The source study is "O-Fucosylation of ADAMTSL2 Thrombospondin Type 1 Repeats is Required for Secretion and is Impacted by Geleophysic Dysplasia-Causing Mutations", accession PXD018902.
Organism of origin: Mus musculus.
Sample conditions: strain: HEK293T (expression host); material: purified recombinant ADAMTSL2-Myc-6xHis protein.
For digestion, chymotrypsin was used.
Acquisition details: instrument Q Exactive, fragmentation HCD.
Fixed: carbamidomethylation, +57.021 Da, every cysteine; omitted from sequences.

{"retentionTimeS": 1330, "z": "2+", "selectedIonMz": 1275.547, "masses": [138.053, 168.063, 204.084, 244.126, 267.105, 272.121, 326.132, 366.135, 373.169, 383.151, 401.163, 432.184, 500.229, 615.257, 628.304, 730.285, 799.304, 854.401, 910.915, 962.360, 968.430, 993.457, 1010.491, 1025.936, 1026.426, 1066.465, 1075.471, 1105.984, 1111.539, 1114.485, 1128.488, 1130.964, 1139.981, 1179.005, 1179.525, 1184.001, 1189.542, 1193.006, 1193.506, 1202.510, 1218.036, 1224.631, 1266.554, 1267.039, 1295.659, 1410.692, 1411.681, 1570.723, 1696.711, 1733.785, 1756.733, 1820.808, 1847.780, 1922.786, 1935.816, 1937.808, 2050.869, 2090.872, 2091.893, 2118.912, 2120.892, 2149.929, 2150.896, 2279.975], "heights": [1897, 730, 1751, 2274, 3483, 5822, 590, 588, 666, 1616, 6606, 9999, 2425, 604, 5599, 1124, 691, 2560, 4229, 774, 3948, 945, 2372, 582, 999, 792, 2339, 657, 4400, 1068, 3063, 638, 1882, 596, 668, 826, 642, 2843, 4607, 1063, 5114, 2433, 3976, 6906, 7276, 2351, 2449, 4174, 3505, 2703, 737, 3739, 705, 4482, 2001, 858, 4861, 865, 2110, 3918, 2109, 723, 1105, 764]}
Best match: DGVEVDDSYCDALTRPEPVHEF [0.99]
Modified residues: only the fixed ones | Molecular formula: C109H160N28O41S | Calculated mass: 2549.1016 Da | Precursor neutral mass: 2549.079 Da | Residues the ladder does not order: P16-E17, P18-V19
Peak identities:
432.184  y3
1295.659  y11
1267.039  precursor-17^2
401.163  b4
272.121  b3
628.304  y5
1218.036  y21^2
2050.869  y17
1193.506  b21^2+i
1922.786  b17
1111.539  y9
910.915  y15^2
1570.723  y13
1266.554  precursor-18^2
968.430  y16^2
2118.912  b19
1820.808  y15
1696.711  b15
267.105  int HE
1128.488  b20^2
1193.006  b21^2
1733.785  y14
854.401  y7
1224.631  y10
500.229  b5
1010.491  y8
1410.692  y12
1075.471  y18^2
244.126  a3
1935.816  y16
1139.981  y19^2
383.151  b4-18
730.285  b7
993.457  y8-17
1184.001  b21-18^2
1066.465  y18-18^2
962.360  b9-18
2149.929  y18
799.304  b8-18
373.169  a4
1189.542  y20^2
615.257  b6
1025.936  y17^2